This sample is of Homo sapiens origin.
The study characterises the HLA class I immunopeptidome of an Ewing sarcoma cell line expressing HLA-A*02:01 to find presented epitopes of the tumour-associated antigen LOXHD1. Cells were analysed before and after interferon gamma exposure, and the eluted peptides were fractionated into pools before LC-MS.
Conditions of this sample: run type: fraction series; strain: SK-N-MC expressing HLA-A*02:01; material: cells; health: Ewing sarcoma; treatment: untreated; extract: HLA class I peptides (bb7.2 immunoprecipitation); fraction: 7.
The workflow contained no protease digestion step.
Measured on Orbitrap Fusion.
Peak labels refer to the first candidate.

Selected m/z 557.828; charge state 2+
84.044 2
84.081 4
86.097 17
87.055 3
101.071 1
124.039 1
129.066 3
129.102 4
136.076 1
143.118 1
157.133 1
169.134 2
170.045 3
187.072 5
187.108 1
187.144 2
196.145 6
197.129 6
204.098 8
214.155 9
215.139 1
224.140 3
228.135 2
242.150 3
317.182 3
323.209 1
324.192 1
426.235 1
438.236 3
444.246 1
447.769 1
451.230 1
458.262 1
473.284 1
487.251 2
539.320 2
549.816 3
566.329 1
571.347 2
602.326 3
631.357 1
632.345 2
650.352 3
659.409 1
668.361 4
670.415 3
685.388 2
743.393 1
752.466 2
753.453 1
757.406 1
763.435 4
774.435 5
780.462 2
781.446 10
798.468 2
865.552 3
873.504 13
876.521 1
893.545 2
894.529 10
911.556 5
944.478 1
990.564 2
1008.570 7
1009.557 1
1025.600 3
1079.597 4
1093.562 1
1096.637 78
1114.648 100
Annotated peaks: 204.098: y2, 317.182: y3, 659.409: y6, 774.435: y7, 873.504: y8, 242.150: b2, 685.388: b6, 798.468: b7, 911.556: b8, 1025.600: b9, 187.072: y2-NH3, 757.406: y7-NH3, 224.140: b2-H2O, 323.209: b3-H2O, 324.192: b3-NH3, 438.236: b4-H2O, 566.329: b5-H2O, 668.361: b6-NH3, 780.462: b7-H2O, 781.446: b7-NH3, 893.545: b8-H2O, 894.529: b8-NH3, 447.769: b8-NH3^2, 1008.570: b9-NH3, 101.071: a1, 214.155: a2, 1114.648: prec, 444.246: internal VDKT, 458.262: internal DKTI, 84.044: imm. Q-NH3, 84.081: imm. K-NH3, 86.097: imm. L/I, 87.055: imm. N
Shortlist:
1. QIVDKTIINA	confident
Modifications: none; Bond coverage: 7 of 9; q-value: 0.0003; Source protein: Calcineurin subunit B type 1 (PPP3R1, P63098); Protein's organism: Homo sapiens; Residues the ladder does not order: Q1-I2, K5-T6